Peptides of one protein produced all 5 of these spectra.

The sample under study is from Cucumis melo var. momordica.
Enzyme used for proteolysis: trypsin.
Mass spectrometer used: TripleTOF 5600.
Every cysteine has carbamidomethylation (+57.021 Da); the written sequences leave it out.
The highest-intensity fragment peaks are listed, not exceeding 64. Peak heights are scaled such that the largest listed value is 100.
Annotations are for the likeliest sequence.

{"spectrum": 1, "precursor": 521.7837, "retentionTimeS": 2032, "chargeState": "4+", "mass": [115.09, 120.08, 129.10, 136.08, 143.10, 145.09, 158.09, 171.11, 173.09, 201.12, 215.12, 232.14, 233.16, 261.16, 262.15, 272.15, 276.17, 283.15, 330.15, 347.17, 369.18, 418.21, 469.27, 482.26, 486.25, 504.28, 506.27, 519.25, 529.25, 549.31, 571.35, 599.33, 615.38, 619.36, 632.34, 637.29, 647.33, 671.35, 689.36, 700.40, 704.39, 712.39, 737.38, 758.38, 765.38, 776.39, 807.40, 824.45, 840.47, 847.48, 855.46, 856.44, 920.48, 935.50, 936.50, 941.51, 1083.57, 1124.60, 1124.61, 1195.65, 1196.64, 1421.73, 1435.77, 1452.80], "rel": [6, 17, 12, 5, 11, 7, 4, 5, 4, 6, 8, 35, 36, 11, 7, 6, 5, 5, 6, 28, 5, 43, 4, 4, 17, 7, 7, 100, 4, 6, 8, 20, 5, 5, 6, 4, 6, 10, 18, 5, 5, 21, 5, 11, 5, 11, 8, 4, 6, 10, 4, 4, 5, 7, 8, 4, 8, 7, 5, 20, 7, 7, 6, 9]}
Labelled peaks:
| m/z | ion |
|---|---|
| 120.08 | immonium F |
| 158.09 | y1-NH3 |
| 173.09 | int. TA |
| 215.12 | y2-NH3 |
| 232.14 | y2 |
| 233.16 | a2 |
| 261.16 | b2 |
| 347.17 | y3 |
| 418.21 | y4 |
| 504.28 | b9-H2O^2 |
| 519.25 | y5 |
| 632.34 | y6 |
| 671.35 | y7-H2O |
| 689.36 | y7 |
| 758.38 | y8-H2O |
| 776.39 | y8 |
| 1124.61 | b10 |
| 1195.65 | b11 |
| 1435.77 | b14-NH3 |
| 1452.80 | b14 |
Call: IFKVDDHIGVAISGLTADGR 0.99

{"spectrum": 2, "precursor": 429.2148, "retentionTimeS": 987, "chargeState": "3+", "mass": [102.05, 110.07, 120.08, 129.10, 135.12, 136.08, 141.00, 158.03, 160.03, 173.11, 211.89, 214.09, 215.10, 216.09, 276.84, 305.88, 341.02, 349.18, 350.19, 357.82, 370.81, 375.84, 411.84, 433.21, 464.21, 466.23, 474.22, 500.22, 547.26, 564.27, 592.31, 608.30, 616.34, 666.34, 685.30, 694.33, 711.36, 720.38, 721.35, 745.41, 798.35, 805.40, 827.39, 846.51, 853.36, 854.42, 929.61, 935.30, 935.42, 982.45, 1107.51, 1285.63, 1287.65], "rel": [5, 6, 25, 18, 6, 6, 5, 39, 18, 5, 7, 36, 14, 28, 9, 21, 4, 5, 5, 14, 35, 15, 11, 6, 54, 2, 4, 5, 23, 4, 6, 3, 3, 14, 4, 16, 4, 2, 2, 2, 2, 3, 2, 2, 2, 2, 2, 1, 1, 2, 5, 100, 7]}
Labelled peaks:
| m/z | ion |
|---|---|
| 102.05 | immonium E |
| 120.08 | immonium F |
| 349.18 | y3 |
| 464.21 | y4 |
| 547.26 | b4 |
| 592.31 | y5 |
| 694.33 | b5 |
| 721.35 | y6-H2O |
| 805.40 | b6-NH3 |
| 982.45 | y8 |
| 1285.63 | prec |
Call: RFENFKDSSR 0.99

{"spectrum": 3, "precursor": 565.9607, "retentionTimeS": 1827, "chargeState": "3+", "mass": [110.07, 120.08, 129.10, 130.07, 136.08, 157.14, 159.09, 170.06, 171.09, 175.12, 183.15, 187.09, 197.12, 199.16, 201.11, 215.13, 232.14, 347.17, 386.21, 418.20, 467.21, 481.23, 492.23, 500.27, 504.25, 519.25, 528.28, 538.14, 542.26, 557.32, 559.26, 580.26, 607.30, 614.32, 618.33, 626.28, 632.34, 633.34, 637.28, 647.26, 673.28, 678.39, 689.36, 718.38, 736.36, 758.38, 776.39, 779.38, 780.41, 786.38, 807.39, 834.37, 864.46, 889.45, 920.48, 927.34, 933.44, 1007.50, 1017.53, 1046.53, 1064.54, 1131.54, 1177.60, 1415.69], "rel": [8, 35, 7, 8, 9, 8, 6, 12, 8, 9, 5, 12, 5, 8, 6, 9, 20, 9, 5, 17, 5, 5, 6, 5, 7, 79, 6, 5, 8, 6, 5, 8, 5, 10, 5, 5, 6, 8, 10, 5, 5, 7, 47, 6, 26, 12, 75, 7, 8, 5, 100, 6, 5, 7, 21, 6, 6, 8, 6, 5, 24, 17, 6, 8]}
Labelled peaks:
| m/z | ion |
|---|---|
| 110.07 | immonium H |
| 175.12 | y1 |
| 232.14 | y2 |
| 347.17 | y3 |
| 418.20 | y4 |
| 504.25 | b10^2 |
| 519.25 | y5 |
| 580.26 | b5 |
| 614.32 | y6-H2O |
| 632.34 | y6 |
| 689.36 | y7 |
| 736.36 | b7 |
| 758.38 | y8-H2O |
| 776.39 | y8 |
| 807.39 | b8 |
| 920.48 | b9 |
| 1007.50 | b10 |
| 1046.53 | b11-H2O |
| 1064.54 | b11 |
| 1177.60 | b12 |
Call: VDDHIGVAISGLTADGR 0.99

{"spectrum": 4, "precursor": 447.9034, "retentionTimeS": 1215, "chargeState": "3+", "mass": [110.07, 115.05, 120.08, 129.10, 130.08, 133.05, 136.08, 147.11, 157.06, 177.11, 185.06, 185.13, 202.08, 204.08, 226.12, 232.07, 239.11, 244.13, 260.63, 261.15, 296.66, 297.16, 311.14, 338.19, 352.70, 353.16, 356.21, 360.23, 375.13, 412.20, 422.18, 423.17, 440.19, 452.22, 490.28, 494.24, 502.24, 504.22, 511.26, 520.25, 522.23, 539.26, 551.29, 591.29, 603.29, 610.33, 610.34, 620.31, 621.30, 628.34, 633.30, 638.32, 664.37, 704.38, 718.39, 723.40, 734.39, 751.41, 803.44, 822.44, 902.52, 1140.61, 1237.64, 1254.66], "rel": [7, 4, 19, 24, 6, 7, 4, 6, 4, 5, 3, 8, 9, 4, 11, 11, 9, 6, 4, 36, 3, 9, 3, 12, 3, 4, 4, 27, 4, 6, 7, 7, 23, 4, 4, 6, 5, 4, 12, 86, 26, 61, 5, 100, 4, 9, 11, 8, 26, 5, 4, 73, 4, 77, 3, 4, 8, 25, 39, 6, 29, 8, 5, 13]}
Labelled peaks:
| m/z | ion |
|---|---|
| 110.07 | immonium H |
| 129.10 | y1-H2O |
| 130.08 | y1-NH3 |
| 147.11 | y1 |
| 185.06 | b2-NH3 |
| 185.13 | int. LA |
| 202.08 | b2 |
| 204.08 | int. AC-CO |
| 232.07 | int. AC |
| 239.11 | int. TH |
| 260.63 | y4^2 |
| 261.15 | y2 |
| 352.70 | y6^2 |
| 360.23 | y3 |
| 422.18 | b4-H2O |
| 440.19 | b4 |
| 452.22 | int. NTHV |
| 511.26 | a5 |
| 520.25 | y4 |
| 522.23 | b5-NH3 |
| 539.26 | b5 |
| 591.29 | y5 |
| 610.33 | a6 |
| 620.31 | b6-H2O |
| 621.30 | b6-NH3 |
| 638.32 | b6 |
| 704.38 | y6 |
| 734.39 | b7-NH3 |
| 751.41 | b7 |
| 803.44 | y7 |
| 822.44 | b8 |
| 902.52 | y8 |
| 1140.61 | y10 |
| 1237.64 | y11-NH3 |
| 1254.66 | y11 |
Call: SNTHVVLACVNK 0.99

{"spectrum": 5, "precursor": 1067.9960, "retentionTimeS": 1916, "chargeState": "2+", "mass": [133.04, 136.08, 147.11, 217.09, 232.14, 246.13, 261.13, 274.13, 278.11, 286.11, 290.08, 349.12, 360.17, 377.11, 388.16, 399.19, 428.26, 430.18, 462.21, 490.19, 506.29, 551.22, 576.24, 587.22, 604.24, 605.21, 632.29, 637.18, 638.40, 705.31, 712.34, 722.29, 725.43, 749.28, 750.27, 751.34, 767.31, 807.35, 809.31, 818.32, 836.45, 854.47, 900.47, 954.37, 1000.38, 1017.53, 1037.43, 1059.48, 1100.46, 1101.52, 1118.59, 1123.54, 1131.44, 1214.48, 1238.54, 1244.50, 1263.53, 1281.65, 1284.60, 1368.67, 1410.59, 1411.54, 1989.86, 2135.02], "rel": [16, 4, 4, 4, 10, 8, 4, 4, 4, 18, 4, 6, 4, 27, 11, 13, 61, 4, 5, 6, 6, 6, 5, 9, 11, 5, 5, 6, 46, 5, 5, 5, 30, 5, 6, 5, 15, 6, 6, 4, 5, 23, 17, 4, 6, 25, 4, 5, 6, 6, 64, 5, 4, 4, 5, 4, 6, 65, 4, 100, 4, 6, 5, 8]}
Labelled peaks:
| m/z | ion |
|---|---|
| 133.04 | immonium C(cam) |
| 136.08 | immonium Y |
| 232.14 | y2 |
| 349.12 | a3 |
| 377.11 | b3 |
| 388.16 | int. CIN |
| 428.26 | y4 |
| 490.19 | b4 |
| 576.24 | a5 |
| 587.22 | b5-NH3 |
| 604.24 | b5 |
| 638.40 | y6 |
| 725.43 | y7 |
| 749.28 | b6-H2O |
| 750.27 | b6-NH3 |
| 767.31 | b6 |
| 854.47 | y8 |
| 1000.38 | b8-NH3 |
| 1017.53 | y9 |
| 1059.48 | prec-NH3^2 |
| 1118.59 | y10 |
| 1281.65 | y11 |
| 1368.67 | y12 |
Call: SECINYSYTYESPLPVGR 0.99

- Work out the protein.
  Proteasome subunit alpha type (E6C27_scaffold82G005560, A0A5A7VC66).

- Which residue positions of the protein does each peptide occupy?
  SNTHVVLACVNK (40-51), IFKVDDHIGVAISGLTADGR (63-82), VDDHIGVAISGLTADGR (66-82), SECINYSYTYESPLPVGR (90-107), RFENFKDSSR (175-184).

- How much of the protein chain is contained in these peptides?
  Of 281 residues, they cover 60 (21%).